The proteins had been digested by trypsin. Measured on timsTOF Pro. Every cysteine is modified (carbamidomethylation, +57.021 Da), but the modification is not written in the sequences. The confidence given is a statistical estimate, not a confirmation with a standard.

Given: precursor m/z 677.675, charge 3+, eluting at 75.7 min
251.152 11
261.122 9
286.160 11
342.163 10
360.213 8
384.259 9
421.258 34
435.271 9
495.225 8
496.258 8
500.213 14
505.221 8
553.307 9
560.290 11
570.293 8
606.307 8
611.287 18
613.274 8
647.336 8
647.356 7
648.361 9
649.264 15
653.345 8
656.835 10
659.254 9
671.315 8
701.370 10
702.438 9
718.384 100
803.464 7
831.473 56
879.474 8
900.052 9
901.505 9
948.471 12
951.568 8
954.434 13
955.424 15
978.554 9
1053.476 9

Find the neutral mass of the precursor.
The m/z less the proton mass (1.00728), all multiplied by 3, is 2030.003 Da.

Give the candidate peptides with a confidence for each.
HLGIPEAIFVEDVDAFMK (99%)

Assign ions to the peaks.
251.152 b2; 261.122 y2-NH3; 421.258 b4; 496.258 y4; 611.287 y5; 647.356 b6; 718.384 b7; 831.473 b8; 954.434 y8; 978.554 b9; 1053.476 y9

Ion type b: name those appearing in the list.
b2, b4, b6, b7, b8 and b9.

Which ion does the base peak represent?
Assignment for m/z 718.384: b7, i.e. the first 7 residues (HLGIPEA), charge 1+.

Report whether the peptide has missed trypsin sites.
No site was missed.

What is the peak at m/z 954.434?
At m/z 954.434 the ion is y8, which denotes the last 8 residues (EDVDAFMK), charge 1+.